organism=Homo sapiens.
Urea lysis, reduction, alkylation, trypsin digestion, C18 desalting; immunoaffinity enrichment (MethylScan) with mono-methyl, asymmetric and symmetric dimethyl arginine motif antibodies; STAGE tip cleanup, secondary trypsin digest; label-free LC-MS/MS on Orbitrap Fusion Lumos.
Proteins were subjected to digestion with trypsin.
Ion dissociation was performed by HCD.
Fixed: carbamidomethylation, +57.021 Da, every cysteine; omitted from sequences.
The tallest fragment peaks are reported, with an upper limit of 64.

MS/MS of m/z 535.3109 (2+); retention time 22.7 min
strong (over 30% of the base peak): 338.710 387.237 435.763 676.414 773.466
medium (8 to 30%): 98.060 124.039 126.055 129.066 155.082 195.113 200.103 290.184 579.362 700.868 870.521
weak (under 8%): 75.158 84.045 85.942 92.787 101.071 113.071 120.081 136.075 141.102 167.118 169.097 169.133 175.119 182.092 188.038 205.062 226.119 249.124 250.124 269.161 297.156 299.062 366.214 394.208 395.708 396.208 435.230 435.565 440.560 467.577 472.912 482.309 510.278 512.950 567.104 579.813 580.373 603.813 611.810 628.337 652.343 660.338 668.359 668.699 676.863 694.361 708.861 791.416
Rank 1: GAAPPPPPVPR(+14.02)
How sure: 99%
Modifications: methylation on R11
Theoretical neutral mass: 1068.6080 Da
Precursor mass error: -0.7 ppm
Intensity explained: 73%
Backbone bonds with an ion: 6 of 10
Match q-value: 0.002
Source protein: KH domain-containing, RNA-binding, signal transduction-associated protein 1 (KHDRBS1, Q07666)
Location: 292-302
Organism: Homo sapiens
Identified fragments:
ion	m/z
a2	101.071
b2	129.066
internal AP-CO	141.102
internal PP-CO	167.118
internal AP	169.097
b3-H2O	182.092
internal PP	195.113
b3	200.103
y2-NH3	269.161
y5++	290.184
b4	297.156
y6++	338.710
a5	366.214
y7++	387.237
b5	394.208
y8++	435.763
y4	482.309
y5	579.362
y6	676.414
y7	773.466
y8	870.521